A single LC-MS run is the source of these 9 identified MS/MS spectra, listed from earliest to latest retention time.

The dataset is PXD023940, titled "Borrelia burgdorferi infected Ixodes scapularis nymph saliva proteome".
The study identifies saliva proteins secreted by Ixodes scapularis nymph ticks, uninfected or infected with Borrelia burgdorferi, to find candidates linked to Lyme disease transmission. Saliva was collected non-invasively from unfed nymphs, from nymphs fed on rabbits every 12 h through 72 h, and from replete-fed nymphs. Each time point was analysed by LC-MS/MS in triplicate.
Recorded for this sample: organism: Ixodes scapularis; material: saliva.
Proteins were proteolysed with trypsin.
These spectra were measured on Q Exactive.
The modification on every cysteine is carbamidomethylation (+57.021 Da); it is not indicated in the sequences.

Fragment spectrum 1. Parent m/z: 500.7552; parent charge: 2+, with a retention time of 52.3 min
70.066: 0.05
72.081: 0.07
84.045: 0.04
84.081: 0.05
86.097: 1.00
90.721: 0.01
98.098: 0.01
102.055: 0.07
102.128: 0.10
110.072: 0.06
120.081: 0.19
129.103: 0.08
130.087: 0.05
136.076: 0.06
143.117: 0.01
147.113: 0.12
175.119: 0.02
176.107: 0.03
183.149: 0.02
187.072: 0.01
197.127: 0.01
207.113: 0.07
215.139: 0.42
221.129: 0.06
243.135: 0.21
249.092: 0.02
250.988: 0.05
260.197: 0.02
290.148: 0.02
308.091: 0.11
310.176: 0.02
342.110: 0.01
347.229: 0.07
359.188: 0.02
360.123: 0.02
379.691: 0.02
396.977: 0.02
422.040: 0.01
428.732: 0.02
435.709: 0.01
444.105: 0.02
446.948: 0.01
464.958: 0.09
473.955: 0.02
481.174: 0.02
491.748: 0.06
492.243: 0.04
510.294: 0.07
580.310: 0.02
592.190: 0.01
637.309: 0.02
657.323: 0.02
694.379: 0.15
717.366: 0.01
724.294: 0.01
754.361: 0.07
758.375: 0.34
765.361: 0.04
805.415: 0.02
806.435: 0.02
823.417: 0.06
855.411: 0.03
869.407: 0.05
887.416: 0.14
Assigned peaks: 84.045 immonium E-H2O, 84.081 immonium K-NH3, 86.097 immonium L/I, 102.055 immonium E, 129.103 y1-H2O, 130.087 y1-NH3, 136.076 immonium Y, 147.113 y1, 215.139 a2, 243.135 b2, 249.092 internal TM(ox), 260.197 y2, 347.229 y3, 379.691 y6^2, 491.748 prec-H2O^2, 492.243 prec-NH3^2, 510.294 y4, 657.323 y5, 694.379 y6-CH4SO, 758.375 y6, 823.417 y7-CH4SO, 869.407 y7-H2O, 887.416 y7
Matches:
  LETM(ox)YSLK 99%
Bonds covered: 7 of 7; Protein: Blood meal-induced serine protease inhibitor (A0A068EU07)

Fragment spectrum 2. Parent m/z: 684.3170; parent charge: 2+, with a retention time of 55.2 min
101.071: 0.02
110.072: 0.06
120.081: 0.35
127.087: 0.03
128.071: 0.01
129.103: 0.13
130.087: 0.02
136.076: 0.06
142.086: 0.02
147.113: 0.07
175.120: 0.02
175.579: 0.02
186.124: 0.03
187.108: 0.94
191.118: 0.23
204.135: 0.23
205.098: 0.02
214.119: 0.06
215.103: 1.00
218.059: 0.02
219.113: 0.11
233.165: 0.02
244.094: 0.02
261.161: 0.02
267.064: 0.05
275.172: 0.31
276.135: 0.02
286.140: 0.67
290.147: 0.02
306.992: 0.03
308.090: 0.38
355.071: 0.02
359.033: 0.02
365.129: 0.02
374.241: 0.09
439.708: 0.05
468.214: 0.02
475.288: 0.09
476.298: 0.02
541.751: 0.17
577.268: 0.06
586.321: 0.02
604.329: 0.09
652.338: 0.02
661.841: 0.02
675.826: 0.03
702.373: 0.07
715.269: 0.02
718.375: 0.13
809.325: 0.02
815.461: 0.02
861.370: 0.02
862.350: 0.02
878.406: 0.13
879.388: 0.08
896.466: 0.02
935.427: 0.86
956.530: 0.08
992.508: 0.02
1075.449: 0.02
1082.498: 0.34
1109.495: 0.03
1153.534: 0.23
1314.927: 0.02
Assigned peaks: 120.081 immonium F, 129.103 y1-H2O, 130.087 y1-NH3, 147.113 y1, 186.124 y2-H2O, 187.108 a2, 191.118 internal AF-CO, 204.135 y2, 205.098 internal FG, 215.103 b2, 218.059 internal GC, 219.113 internal AF, 244.094 internal NE, 275.172 y3, 276.135 internal AFG, 286.140 b3, 365.129 internal FGC, 374.241 y4, 439.708 y8^2, 468.214 y9^2, 475.288 y5, 541.751 y10^2, 577.268 y11^2, 586.321 y6-H2O, 604.329 y6, 718.375 y7, 861.370 y8-NH3, 878.406 y8, 935.427 y9, 1075.449 b10-H2O, 1082.498 y10, 1153.534 y11
Matches:
  DVAFGCNETVAGK 99%
Bonds covered: 11 of 12; Protein: Niemann-Pick type C1 domain-containing protein, putative (8052633, B7PQ15)

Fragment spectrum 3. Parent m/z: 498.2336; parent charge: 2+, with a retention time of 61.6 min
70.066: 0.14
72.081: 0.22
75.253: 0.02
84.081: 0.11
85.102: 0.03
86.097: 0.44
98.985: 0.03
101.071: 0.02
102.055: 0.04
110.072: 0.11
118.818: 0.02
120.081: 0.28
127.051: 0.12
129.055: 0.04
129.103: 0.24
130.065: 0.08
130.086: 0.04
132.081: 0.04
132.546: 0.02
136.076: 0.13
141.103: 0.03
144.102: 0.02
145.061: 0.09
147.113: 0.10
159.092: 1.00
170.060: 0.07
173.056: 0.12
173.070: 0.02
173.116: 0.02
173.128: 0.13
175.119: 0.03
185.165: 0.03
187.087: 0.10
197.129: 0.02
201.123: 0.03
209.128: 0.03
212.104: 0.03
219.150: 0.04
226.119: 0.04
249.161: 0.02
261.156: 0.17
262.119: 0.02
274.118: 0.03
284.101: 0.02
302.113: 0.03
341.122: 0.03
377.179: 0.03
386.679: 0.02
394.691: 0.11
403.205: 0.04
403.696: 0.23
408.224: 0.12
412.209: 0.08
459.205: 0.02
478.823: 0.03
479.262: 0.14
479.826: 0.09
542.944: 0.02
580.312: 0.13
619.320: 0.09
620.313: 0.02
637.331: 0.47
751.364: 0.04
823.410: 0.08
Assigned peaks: 84.081 immonium K-NH3, 120.081 immonium F, 129.103 y1-H2O, 130.086 y1-NH3, 145.061 a2, 147.113 y1, 159.092 immonium W, 173.056 b2, 261.156 y2, 262.119 internal FN, 274.118 internal DW-CO, 302.113 internal DW, 341.122 b3-H2O, 403.205 y7-H2O^2, 403.696 y7-NH3^2, 408.224 y3, 412.209 y7^2, 479.262 y4, 580.312 y5, 619.320 y6-H2O, 637.331 y6, 823.410 y7
Matches:
  GDWGTAFNK 99%
Bonds covered: 7 of 8

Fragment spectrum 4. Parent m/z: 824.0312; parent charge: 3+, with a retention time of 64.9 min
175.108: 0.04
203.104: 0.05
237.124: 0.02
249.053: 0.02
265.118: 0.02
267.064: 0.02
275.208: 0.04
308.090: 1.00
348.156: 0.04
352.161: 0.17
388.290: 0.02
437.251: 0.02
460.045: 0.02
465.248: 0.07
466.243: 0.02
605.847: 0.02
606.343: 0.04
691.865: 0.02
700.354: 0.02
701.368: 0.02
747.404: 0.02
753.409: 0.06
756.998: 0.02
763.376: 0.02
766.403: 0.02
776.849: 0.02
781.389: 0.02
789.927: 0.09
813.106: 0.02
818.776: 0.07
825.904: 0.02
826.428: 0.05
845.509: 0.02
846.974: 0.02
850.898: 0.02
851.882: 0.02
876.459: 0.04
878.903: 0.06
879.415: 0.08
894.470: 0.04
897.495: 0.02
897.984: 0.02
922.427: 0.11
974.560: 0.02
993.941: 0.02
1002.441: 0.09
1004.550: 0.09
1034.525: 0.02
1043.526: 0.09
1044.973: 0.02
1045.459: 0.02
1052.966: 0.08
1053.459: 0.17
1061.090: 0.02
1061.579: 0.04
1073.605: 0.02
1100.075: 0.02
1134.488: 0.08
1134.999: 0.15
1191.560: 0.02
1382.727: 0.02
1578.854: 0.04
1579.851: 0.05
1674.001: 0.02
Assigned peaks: 175.108 a2, 203.104 b2, 348.156 b3-H2O, 878.903 y14^2, 922.427 y15^2, 993.941 y16-NH3^2, 1002.441 y16^2, 1052.966 y17^2, 1053.459 y17^2 iso1, 1134.488 y18^2, 1134.999 y18^2 iso1
Matches:
  TTYTCSGFTTHEDFDRYVNR 90%
Bonds covered: 5 of 19; Protein: Putative extracellular matrix protein slit (A0A4D5S0L0)
Further peaks fit a co-eluting peptide: VDHLSQTLPVGDHVETLQDLKK [z=3] - 275.208 y2, 352.161 b3, 465.248 b4, 781.389 b7, 845.509 y7, 894.470 b8, 974.560 y8, 1382.727 y12, 1578.854 y14

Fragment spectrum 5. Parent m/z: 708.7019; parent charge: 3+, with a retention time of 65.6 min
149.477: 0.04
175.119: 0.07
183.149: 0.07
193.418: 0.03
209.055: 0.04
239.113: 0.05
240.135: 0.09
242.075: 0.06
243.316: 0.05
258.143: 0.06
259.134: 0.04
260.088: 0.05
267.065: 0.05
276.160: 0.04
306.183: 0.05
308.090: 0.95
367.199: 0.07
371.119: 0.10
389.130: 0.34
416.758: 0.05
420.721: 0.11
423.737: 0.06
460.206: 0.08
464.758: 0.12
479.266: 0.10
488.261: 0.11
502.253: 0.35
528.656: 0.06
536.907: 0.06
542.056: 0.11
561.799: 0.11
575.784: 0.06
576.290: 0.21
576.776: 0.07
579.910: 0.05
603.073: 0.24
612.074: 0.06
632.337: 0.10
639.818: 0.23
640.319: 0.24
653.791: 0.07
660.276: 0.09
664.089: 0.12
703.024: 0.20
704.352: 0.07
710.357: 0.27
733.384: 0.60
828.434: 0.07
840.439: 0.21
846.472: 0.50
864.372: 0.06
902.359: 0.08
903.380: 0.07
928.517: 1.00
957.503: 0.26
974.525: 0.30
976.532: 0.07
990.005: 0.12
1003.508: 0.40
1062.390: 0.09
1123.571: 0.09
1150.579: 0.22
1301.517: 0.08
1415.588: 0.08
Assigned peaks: 258.143 y2-H2O, 276.160 y2, 367.199 y6^2, 420.721 b7^2, 423.737 y7^2, 479.266 b4, 502.253 b8^2, 575.784 b9^2, 632.337 y5, 639.818 b10^2, 640.319 b10^2 iso1, 703.024 prec-NH3^3, 733.384 y6, 840.439 b7, 846.472 y7, 957.503 y8-NH3, 974.525 y8, 990.005 y16-NH3^2, 1003.508 b8, 1150.579 b9
Matches:
  KVNHFVDYFQLTNNKEK 99%
Bonds covered: 8 of 16; Protein: Hemelipoglycoprotein, putative (IscW_ISCW021709, B7Q406)

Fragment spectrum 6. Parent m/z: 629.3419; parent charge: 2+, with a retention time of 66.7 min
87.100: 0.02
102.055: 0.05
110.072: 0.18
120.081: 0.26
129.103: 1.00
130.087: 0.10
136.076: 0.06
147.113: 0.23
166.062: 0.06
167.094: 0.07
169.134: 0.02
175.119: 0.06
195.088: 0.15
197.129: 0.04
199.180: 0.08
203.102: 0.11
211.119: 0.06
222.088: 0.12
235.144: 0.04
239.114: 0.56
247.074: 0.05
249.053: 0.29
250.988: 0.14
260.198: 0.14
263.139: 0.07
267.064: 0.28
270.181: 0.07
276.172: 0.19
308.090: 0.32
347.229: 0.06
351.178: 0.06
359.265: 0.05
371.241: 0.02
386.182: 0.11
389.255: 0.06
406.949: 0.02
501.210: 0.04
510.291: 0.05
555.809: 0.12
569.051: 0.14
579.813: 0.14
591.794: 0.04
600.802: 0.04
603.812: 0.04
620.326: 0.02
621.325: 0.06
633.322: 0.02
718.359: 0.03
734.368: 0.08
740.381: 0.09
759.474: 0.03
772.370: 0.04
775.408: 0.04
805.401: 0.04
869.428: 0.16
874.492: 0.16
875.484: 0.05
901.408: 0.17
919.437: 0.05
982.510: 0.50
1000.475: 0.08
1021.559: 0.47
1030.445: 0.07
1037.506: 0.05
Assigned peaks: 102.055 immonium E, 120.081 immonium F, 129.103 y1-H2O, 130.087 y1-NH3, 136.076 immonium Y, 147.113 y1, 260.198 y2, 276.172 b2, 347.229 y3, 371.241 b3-H2O, 389.255 b3, 510.291 y4, 555.809 y9^2, 621.325 y5-H2O, 740.381 y6, 869.428 y7, 982.510 y8
Matches:
  FKLETEYSLK 99%
Bonds covered: 8 of 9
Further peaks fit a co-eluting peptide: THFDTVAEVLK [z=2] - 239.114 b2, 359.265 y3, 386.182 b3, 501.210 b4, 874.492 y8, 901.408 b8, 1000.475 b9, 1021.559 y9

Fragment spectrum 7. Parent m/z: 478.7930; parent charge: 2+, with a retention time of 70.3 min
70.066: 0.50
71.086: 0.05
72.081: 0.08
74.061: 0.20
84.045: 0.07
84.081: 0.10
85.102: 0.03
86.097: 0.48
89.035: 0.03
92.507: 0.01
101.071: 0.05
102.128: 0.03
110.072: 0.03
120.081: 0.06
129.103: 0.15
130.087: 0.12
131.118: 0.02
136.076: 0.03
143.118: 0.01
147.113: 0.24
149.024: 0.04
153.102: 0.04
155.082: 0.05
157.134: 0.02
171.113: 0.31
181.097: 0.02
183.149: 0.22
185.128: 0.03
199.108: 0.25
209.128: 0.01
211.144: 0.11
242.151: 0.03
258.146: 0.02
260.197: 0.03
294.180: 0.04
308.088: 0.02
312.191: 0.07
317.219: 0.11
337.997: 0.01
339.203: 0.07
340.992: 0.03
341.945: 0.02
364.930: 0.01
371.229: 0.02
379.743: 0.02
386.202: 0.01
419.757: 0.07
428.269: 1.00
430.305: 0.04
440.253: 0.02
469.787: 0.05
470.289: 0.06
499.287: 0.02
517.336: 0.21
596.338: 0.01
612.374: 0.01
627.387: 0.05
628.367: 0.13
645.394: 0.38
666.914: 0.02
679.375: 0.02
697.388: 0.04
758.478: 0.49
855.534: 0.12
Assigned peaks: 70.066 immonium P, 74.061 a1, 84.045 immonium Q-NH3, 84.081 immonium K-NH3, 86.097 immonium L/I, 101.071 immonium Q, 129.103 y1-H2O, 130.087 y1-NH3, 147.113 y1, 171.113 a2, 181.097 b2-H2O, 183.149 internal PL-CO, 199.108 b2, 211.144 internal PL, 242.151 internal LQ, 258.146 internal SLG, 260.197 y2, 294.180 b3-H2O, 312.191 b3, 317.219 y3, 339.203 internal PLQ, 371.229 y7-NH3^2, 379.743 y7^2, 386.202 internal QSLG, 419.757 y8-NH3^2, 428.269 y8^2, 430.305 y4, 440.253 b4, 469.787 prec-H2O^2, 517.336 y5, 596.338 internal PLQSLG, 627.387 y6-H2O, 628.367 y6-NH3, 645.394 y6, 679.375 b7-H2O, 697.388 b7, 758.478 y7, 855.534 y8
Matches:
  TPLQSLGIK 99%
Bonds covered: 8 of 8

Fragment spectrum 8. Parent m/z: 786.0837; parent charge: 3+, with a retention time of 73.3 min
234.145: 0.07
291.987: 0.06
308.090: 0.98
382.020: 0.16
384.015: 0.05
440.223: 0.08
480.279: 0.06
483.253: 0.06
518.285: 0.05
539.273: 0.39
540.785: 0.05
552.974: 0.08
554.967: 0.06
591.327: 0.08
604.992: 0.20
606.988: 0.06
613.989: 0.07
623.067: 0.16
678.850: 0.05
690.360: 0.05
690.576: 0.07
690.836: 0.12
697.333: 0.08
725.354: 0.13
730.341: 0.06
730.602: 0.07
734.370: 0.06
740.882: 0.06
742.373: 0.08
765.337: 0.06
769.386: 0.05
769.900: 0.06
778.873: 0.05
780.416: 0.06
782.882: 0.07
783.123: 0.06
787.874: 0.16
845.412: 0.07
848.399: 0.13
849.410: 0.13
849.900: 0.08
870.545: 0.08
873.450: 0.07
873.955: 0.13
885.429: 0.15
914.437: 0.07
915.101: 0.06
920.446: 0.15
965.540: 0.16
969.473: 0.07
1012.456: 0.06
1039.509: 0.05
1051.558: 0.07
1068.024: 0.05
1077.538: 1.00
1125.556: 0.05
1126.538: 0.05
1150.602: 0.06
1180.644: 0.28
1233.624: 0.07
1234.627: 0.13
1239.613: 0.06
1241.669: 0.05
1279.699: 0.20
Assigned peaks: 234.145 y2, 440.223 y7^2, 480.279 y4, 483.253 b6, 518.285 b12-NH3^2, 539.273 y9^2, 697.333 internal PTHFDV, 725.354 y6-NH3, 742.373 y6, 780.416 prec-NH3^3, 873.450 y17^2, 873.955 y17^2 iso1, 965.540 b11, 1077.538 y9, 1180.644 b14, 1233.624 y11, 1279.699 b15
Matches:
  ASGPGLKPTGVSAGVPTHFDVFSK 90%
Bonds covered: 10 of 23

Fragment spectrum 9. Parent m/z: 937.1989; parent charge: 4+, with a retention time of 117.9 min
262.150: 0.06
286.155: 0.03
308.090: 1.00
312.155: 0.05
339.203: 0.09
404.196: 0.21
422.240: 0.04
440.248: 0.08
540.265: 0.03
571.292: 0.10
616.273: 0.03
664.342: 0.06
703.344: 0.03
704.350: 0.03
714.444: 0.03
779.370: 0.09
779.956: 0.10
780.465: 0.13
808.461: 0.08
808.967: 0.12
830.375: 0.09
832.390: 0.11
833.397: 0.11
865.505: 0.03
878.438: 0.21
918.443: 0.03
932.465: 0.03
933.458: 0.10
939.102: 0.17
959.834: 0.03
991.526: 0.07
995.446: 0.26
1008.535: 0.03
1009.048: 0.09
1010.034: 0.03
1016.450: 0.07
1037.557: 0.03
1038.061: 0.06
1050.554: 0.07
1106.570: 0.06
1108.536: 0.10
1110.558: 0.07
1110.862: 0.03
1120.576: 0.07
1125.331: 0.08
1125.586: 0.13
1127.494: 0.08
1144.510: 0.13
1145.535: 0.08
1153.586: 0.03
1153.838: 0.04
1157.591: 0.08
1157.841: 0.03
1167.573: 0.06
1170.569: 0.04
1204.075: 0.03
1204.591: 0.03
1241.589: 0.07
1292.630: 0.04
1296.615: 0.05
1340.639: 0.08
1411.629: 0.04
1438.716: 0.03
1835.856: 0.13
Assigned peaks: 286.155 b2, 312.155 internal PVD, 339.203 internal PIQ, 404.196 y3, 422.240 internal QPVP, 440.248 internal PIQT, 540.265 internal PVDLD, 571.292 y5-NH3, 616.273 b5, 703.344 y6, 830.375 b7, 832.390 y7, 833.397 y7 iso1, 918.443 y16^2, 995.446 y8, 1016.450 b8, 1108.536 y9, 1127.494 b9-NH3, 1144.510 b9, 1292.630 y23-H2O^2, 1296.615 y11, 1340.639 b11, 1411.629 y12, 1835.856 y16
Matches:
  VWNSEVDWQPVPIQTMPVDLDGMLYEDAICPK 90%
Bonds covered: 14 of 31